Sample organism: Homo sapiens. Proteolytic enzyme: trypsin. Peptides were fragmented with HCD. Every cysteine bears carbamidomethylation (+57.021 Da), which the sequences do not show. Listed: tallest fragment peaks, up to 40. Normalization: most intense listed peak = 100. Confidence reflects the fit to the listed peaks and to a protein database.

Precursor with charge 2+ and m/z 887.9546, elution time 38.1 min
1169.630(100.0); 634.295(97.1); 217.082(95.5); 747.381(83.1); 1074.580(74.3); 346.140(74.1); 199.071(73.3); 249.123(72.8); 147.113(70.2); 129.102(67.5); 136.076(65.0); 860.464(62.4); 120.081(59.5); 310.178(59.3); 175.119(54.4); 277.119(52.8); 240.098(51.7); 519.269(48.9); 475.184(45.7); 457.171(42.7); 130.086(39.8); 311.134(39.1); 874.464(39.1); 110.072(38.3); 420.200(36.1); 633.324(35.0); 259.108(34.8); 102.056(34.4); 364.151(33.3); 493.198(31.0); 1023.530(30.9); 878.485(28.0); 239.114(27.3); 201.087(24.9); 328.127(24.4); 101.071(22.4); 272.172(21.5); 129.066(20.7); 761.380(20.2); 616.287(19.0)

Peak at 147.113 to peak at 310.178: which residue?
A residue mass of 163.063, that of tyrosine (Y), matches the observed gap of 163.065.

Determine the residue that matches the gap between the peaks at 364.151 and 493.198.
Between the peaks lies a gap of 129.047, matching glutamate (E), for which the residue mass is 129.043.

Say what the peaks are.
147.113  y1 +K
310.178  y2 +Y
878.485  y7
1169.630  y10 +PGH
277.119  b2 +EF
364.151  b3 +S
493.198  b4 +E
129.102  y1-H2O
130.086  y1-NH3
259.108  b2-H2O
346.140  b3-H2O
475.184  b4-H2O
102.056  a1
249.123  a2
199.071  internal-SE-H2O
217.082  internal-SE
420.200  internal-PGHQ
519.269  internal-PGHQV
634.295  internal-PGHQVD
101.071  imm(Q)
110.072  imm(H)
120.081  imm(F)
136.076  imm(Y)

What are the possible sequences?
EFSEIPGHQVDILYK (near certain)
Another precursor seems to contribute: QQAEQISILQTEVER, charge 2, m/z 886.46; its peaks: y1 175.119, y5 633.324, y6 761.380, y7 874.464, y9 1074.580